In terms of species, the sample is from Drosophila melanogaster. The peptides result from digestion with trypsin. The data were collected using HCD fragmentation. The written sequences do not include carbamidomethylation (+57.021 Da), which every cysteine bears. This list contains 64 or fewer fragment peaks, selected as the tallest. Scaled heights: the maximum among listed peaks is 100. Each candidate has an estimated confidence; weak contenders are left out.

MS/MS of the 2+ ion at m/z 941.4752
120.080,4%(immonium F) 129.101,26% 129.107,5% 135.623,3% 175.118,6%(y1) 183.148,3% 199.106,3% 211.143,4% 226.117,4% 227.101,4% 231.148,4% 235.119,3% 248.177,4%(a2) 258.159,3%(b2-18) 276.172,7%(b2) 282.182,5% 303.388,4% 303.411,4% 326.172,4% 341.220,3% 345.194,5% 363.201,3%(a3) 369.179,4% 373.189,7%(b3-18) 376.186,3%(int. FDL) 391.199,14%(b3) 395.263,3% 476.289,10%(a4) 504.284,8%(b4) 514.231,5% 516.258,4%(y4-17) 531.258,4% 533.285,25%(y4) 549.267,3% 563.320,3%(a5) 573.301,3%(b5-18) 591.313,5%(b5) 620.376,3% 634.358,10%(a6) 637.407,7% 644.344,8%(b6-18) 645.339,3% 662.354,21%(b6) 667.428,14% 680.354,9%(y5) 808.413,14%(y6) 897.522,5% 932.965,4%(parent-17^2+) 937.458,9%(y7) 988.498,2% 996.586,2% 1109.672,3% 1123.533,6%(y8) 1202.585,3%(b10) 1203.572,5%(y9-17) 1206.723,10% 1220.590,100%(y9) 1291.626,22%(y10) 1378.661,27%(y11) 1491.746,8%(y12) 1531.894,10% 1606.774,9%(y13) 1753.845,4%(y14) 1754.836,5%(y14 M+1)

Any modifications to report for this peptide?
No, none to report.

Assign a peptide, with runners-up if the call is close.
KFDLSAPWEQFPNFR
Estimated probability: 0.99
Other candidates: none

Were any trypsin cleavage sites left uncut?
The number of missed sites is 1: after K1.

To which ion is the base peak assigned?
Assignment for m/z 1220.590: y9, i.e. the last 9 residues (PWEQFPNFR), charge 1+.

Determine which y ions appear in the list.
y1, y4, y5, y6, y7, y8, y9, y10, y11, y12, y13 and y14.

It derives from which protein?
NADH dehydrogenase [ubiquinone] iron-sulfur protein 3, mitochondrial (ND-30, Q9VZU4), residues 234 to 248.